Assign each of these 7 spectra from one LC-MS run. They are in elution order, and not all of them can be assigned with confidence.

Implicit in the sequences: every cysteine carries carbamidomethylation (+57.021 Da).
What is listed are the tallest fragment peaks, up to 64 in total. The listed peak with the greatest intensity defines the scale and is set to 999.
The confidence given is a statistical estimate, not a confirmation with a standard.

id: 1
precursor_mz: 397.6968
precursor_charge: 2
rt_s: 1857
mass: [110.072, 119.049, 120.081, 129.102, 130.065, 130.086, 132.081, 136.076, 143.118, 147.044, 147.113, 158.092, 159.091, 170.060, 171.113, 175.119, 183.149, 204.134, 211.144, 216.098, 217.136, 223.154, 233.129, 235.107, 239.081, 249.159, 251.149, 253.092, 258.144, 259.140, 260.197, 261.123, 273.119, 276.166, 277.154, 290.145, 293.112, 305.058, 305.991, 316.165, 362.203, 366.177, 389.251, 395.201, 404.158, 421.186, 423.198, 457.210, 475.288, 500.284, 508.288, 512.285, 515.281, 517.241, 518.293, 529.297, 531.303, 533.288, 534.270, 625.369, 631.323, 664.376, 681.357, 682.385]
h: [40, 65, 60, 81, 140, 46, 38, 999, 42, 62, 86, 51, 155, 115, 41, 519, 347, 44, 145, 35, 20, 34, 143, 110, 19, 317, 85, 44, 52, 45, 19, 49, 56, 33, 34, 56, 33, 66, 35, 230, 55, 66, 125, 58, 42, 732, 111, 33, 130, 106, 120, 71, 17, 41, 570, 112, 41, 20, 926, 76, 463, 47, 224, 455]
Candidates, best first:
1. YPLMDR: 0.99
Modifications: none
Calculated mass: 793.3793 Da
Observed mass: 793.379 Da
Order not shown by the fragments: none
Assigned peaks: 175.119 = y1+, 290.145 = y2+, 421.186 = y3+, 534.270 = y4+, 631.323 = y5+, 316.165 = y5++, 261.123 = b2+, 158.092 = y1-NH3+, 273.119 = y2-NH3+, 404.158 = y3-NH3+, 517.241 = y4-NH3+, 233.129 = a2+, 183.149 = int. PL-CO, 211.144 = int. PL, 457.210 = int. PLMD, 136.076 = immonium Y

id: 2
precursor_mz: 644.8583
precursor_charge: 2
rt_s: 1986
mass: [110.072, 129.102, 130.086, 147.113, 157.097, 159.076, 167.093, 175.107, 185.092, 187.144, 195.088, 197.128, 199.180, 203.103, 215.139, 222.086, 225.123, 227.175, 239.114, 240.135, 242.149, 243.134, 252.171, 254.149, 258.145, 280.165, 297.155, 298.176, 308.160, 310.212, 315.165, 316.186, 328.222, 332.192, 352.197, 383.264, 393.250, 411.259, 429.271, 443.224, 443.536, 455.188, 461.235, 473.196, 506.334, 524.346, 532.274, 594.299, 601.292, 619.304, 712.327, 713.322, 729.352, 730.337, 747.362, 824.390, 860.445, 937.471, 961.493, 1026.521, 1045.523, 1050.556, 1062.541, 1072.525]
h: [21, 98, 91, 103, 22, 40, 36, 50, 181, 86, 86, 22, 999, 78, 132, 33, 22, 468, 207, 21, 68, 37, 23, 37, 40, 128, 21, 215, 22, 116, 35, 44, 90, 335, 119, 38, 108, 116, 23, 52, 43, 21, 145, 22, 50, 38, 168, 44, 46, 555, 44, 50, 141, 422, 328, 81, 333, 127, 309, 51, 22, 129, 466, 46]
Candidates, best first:
1. LLTTLQSAQ[Deamidated]GQK: 0.99
Modifications: deamidation on Q9
Calculated mass: 1287.7034 Da
Observed mass: 1287.702 Da
Order not shown by the fragments: G10-Q11
Assigned peaks: 147.113 = y1+, 332.192 = y3+, 461.235 = y4+, 532.274 = y5+, 619.304 = y6+, 747.362 = y7+, 860.445 = y8+, 961.493 = y9+, 1062.541 = y10+, 227.175 = b2+, 328.222 = b3+, 429.271 = b4+, 129.102 = y1-H2O+, 130.086 = y1-NH3+, 258.145 = y2-NH3+, 315.165 = y3-NH3+, 443.224 = y4-H2O+, 601.292 = y6-H2O+, 729.352 = y7-H2O+, 730.337 = y7-NH3+, 1045.523 = y10-NH3+, 310.212 = b3-H2O+, 411.259 = b4-H2O+, 524.346 = b5-H2O+, 199.180 = a2+, 159.076 = int. SA, 175.107 = int. TT-CO, 185.092 = int. TT-H2O, 187.144 = int. LT-CO, 197.128 = int. LT-H2O, 203.103 = int. TT, 215.139 = int. LT, 242.149 = int. LQ, 298.176 = int. LTT-H2O, 316.186 = int. LTT

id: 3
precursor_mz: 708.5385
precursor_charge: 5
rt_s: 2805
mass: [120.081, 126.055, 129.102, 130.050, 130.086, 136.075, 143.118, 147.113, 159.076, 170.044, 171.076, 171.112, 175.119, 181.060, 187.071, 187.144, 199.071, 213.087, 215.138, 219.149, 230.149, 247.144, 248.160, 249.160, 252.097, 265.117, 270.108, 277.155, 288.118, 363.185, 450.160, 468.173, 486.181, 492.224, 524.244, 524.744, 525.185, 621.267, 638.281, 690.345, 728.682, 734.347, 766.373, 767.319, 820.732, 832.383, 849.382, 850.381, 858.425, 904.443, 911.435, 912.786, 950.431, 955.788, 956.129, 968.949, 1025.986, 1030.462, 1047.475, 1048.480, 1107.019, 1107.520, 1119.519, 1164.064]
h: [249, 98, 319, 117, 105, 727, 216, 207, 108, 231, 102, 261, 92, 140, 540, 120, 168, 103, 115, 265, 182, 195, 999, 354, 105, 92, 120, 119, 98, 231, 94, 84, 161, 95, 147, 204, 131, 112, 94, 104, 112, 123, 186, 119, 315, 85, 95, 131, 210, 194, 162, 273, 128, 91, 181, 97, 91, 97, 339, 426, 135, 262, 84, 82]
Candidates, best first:
1. ESGETGLEYLYLDSTTRSWRKSEQLMN[Deamidated]DTK: 0.45
2. ESGETGLEYLYLDSTTRSWRKSEQ[Deamidated]LMNDTK: 0.25
3. ESGETGLEYLYLDSTTRSWRKSEQLMNDTK at M+1: 0.15
Observed mass: 3537.656 Da
Assigned peaks (first sequence): 147.113 = y1+, 248.160 = y2+, 363.185 = y3+, 850.381 = y7+, 690.345 = y17+++, 728.682 = y18+++, 766.373 = y19+++, 820.732 = y20+++, 858.425 = y21+++, 912.786 = y22+++, 955.788 = y23+++, 129.102 = y1-H2O+, 130.086 = y1-NH3+, 230.149 = y2-H2O+, 832.383 = y7-H2O+, 1048.480 = y9-H2O+, 524.744 = y9-H2O++, 1025.986 = y17-H2O++, 199.071 = b2-H2O+, 486.181 = b5-H2O+, 1164.064 = b20-H2O++, 143.118 = int. GL-CO, 159.076 = int. TG, 171.112 = int. GL, 187.071 = int. GE, 249.160 = int. YL-CO, 270.108 = int. GET-H2O, 277.155 = int. YL, 288.118 = int. GET, 136.075 = immonium Y, 956.129 = y23+++ M+1

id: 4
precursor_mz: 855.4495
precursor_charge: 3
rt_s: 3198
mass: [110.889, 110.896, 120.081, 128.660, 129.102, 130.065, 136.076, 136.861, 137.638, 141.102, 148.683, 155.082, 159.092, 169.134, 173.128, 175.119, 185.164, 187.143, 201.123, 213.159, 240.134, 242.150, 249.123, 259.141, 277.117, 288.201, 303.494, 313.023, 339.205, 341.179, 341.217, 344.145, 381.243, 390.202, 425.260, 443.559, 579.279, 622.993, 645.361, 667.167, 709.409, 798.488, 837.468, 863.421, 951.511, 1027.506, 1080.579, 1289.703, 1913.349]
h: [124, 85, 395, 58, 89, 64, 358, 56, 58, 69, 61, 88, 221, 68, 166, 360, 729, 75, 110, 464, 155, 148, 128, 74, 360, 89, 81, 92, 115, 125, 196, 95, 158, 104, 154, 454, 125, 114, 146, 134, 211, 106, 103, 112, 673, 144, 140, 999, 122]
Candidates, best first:
1. VLQASVLDDWFPLQGGQGQVHLR at M+1: 0.90
Modifications: none
Calculated mass: 2562.3343 Da
Observed mass: 2563.327 Da (M+1 peak)
Order not shown by the fragments: V1-L2, A4-F11, P12-Q14, G18-V20
Assigned peaks: 175.119 = y1+, 288.201 = y2+, 425.260 = y3+, 709.409 = y6+, 837.468 = y7+, 951.511 = y9+, 1289.703 = y12+, 645.361 = y12++, 213.159 = b2+, 341.217 = b3+, 185.164 = a2+, 242.150 = int. LQ, 339.205 = int. PLQ, 344.145 = int. LDD, 120.081 = immonium F, 159.092 = immonium W

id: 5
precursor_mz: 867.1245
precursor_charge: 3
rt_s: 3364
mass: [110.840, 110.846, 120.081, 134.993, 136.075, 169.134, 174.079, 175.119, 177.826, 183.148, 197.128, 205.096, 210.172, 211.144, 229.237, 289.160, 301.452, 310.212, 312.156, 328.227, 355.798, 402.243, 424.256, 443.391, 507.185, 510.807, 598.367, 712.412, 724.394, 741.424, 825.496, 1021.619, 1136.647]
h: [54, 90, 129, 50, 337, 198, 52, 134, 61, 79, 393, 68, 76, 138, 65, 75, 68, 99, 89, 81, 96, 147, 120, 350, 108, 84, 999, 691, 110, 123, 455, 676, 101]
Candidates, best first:
1. FGNPLLVQDVESYDPVLNPVLNR at M+1: 0.90
Modifications: none
Calculated mass: 2597.3490 Da
Observed mass: 2598.352 Da (M+1 peak)
Order not shown by the fragments: F1-G2, N3-V7, Q8-Y13, P15-V16, P19-V20
Assigned peaks: 175.119 = y1+, 289.160 = y2+, 402.243 = y3+, 598.367 = y5+, 712.412 = y6+, 825.496 = y7+, 1021.619 = y9+, 1136.647 = y10+, 205.096 = b2+, 741.424 = b7+, 724.394 = b7-NH3+, 169.134 = int. PV-CO, 183.148 = int. PL-CO, 197.128 = int. PV, 211.144 = int. PL, 310.212 = int. PVL, 312.156 = int. DPV, 424.256 = int. PVLN, 120.081 = immonium F, 136.075 = immonium Y

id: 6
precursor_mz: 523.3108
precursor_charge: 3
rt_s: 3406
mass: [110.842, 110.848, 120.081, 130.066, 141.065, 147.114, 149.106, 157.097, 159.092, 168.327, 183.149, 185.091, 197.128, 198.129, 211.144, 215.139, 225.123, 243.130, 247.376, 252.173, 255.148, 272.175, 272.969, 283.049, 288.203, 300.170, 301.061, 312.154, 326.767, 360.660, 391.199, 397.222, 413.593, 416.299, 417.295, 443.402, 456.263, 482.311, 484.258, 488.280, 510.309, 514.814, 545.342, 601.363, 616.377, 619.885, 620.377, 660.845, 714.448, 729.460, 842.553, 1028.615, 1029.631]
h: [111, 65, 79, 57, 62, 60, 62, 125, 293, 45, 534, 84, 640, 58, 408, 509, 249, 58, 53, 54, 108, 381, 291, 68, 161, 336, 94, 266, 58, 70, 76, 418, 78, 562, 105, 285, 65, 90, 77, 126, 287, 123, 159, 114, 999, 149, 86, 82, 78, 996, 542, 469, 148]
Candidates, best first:
1. ELSPLWLLAELRK: 0.99
Modifications: none
Calculated mass: 1566.9134 Da
Observed mass: 1566.911 Da
Order not shown by the fragments: E1-L2, P4-L5, L11-R12
Assigned peaks: 147.114 = y1+, 416.299 = y3+, 545.342 = y4+, 616.377 = y5+, 729.460 = y6+, 842.553 = y7+, 1028.615 = y8+, 514.814 = y8++, 619.885 = y10++, 413.593 = y10+++, 243.130 = b2+, 225.123 = b2-H2O+, 312.154 = b3-H2O+, 215.139 = a2+, 157.097 = int. SP-CO, 183.149 = int. PL-CO, 185.091 = int. SP, 211.144 = int. PL, 272.175 = int. LW-CO, 300.170 = int. LW, 397.222 = int. PLW, 484.258 = int. SPLW, 510.309 = int. PLWL, 159.092 = immonium W

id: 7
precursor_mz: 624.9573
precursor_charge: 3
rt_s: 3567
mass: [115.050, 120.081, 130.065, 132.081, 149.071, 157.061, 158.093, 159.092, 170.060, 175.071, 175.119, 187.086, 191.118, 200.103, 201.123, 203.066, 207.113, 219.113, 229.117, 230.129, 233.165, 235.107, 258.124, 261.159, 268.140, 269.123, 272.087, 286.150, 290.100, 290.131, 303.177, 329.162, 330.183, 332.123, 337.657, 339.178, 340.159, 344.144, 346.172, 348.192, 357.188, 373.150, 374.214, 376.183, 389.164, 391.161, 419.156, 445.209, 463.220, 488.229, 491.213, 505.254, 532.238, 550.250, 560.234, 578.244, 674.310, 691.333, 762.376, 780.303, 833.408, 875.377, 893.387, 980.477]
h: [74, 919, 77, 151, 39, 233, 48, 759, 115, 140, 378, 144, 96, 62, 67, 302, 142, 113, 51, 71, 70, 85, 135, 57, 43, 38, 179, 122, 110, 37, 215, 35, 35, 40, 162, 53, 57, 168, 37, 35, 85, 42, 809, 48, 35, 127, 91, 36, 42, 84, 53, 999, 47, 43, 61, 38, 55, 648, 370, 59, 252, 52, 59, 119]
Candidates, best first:
1. SDSFLDDIFAAWMAQR: 0.99
Modifications: none
Calculated mass: 1871.8512 Da
Observed mass: 1871.850 Da
Order not shown by the fragments: S1-D2, F4-L5
Assigned peaks: 175.119 = y1+, 303.177 = y2+, 374.214 = y3+, 505.254 = y4+, 691.333 = y5+, 346.172 = y5++, 762.376 = y6+, 833.408 = y7+, 980.477 = y8+, 203.066 = b2+, 290.100 = b3+, 550.250 = b5+, 780.303 = b7+, 893.387 = b8+, 158.093 = y1-NH3+, 286.150 = y2-NH3+, 357.188 = y3-NH3+, 488.229 = y4-NH3+, 674.310 = y5-NH3+, 337.657 = y5-NH3++, 272.087 = b3-H2O+, 419.156 = b4-H2O+, 532.238 = b5-H2O+, 875.377 = b8-H2O+, 175.071 = a2+, 191.118 = int. FA-CO, 200.103 = int. AQ, 201.123 = int. LD-CO, 207.113 = int. SF-CO, 219.113 = int. FA, 229.117 = int. LD, 230.129 = int. AW-CO, 233.165 = int. FL-CO, 235.107 = int. SF, 258.124 = int. AW, 261.159 = int. FL, 329.162 = int. AAW, 330.183 = int. SFL-H2O, 344.144 = int. LDD, 348.192 = int. SFL, 389.164 = int. AWM, 463.220 = int. DSFL, 491.213 = int. FLDD, 120.081 = immonium F, 159.092 = immonium W

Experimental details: The sample is from Homo sapiens. Proteins were cut into peptides with trypsin. MS/MS fragmentation: HCD.